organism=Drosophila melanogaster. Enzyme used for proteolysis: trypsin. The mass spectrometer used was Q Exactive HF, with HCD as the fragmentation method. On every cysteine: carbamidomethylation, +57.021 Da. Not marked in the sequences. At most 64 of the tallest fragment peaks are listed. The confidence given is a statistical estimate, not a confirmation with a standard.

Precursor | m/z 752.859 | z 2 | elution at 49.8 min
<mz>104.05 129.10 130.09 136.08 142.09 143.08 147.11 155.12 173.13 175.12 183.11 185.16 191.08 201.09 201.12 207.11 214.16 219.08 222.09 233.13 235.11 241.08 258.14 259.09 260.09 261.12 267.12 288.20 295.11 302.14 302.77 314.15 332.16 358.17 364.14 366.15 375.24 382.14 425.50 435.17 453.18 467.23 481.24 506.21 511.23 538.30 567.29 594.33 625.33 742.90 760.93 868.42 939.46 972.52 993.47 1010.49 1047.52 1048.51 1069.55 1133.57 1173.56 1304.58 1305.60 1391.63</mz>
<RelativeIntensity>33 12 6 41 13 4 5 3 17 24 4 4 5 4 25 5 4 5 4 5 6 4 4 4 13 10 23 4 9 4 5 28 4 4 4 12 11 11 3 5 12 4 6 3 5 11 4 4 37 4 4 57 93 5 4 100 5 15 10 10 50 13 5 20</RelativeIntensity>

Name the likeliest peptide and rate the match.
#1 ISMYAANESYSIR (99%)

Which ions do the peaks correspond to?
y1	175.12
y2	288.20
y3	375.24
y4	538.30
y5	625.33
y7	868.42
y8	939.46
y9	1010.49
y10	1173.56
y11	1304.58
y12	1391.63
b2	201.12
b3	332.16
y9-NH3	993.47
b2-H2O	183.11
b3-H2O	314.15
a2	173.13
internal AA	143.08
internal SM-CO	191.08
internal YA-CO	207.11
internal SM	219.08
internal YA	235.11
internal MY-CO	267.12
internal MY	295.11
internal SMY-H2O	364.14
internal MYA	366.15
internal SMY	382.14
internal SMYA	453.18
imm M	104.05
imm Y	136.08

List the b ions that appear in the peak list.
b2 and b3.

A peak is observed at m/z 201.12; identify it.
The signal at m/z 201.12 corresponds to b2, namely the first 2 residues (IS), charge 1+.

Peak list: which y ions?
y1, y2, y3, y4, y5, y7, y8, y9, y10, y11 and y12.

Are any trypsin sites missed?
There are none.